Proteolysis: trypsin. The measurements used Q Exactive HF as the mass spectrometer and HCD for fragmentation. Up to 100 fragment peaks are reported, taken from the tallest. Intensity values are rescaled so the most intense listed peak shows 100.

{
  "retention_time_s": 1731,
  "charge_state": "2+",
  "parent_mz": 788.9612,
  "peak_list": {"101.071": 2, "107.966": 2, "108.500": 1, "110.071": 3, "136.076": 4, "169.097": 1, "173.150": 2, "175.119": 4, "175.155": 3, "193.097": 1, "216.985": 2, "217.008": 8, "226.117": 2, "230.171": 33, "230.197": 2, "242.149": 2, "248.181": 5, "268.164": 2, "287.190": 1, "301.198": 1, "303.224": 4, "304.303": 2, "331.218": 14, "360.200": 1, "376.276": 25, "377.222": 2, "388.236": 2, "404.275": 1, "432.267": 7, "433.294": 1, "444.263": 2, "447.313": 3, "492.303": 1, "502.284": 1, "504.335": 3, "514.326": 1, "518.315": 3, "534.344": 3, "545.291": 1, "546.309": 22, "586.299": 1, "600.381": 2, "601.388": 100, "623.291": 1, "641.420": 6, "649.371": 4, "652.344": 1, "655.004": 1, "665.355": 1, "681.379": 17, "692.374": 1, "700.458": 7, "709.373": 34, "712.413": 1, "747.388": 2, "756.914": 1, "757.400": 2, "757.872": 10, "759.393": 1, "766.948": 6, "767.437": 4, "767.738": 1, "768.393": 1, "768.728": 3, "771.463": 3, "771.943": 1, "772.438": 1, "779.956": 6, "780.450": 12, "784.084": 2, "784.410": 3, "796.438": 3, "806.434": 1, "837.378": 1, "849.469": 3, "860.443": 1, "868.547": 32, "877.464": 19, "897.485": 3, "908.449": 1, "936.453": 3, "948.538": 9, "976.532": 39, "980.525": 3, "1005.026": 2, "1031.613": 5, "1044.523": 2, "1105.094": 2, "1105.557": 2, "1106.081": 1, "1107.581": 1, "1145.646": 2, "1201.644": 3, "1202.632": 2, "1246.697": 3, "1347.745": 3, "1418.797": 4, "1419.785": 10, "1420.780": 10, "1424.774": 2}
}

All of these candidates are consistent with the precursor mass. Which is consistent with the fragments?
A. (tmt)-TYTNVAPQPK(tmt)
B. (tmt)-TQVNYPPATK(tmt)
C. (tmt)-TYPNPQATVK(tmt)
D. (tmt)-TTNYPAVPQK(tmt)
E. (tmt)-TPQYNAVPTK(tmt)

Best fit: D
Ion matches (b and y): 8 for A, 4 for B, 4 for C, 16 for D and 4 for E.

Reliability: 99%
Fragment assignments: y1 = 376.276, y2 = 504.335, y3 = 601.388, y4 = 700.458, y6 = 868.547, y7 = 1031.613, y8 = 1145.646, y9 = 1246.697, b1 = 331.218, b2 = 432.267, b3 = 546.309, b4 = 709.373, b5 = 806.434, b6 = 877.464, b7 = 976.532, b9 = 1201.644, b6-NH3 = 860.443, a1 = 303.224, a2 = 404.275, a3 = 518.315, a4 = 681.379, a6 = 849.469, a7 = 948.538, parent-H2O^2 = 779.956, parent-NH3^2 = 780.450, internal PA = 169.097, internal PAV = 268.164, imm. Q = 101.071, imm. Y = 136.076, intact tag = 230.171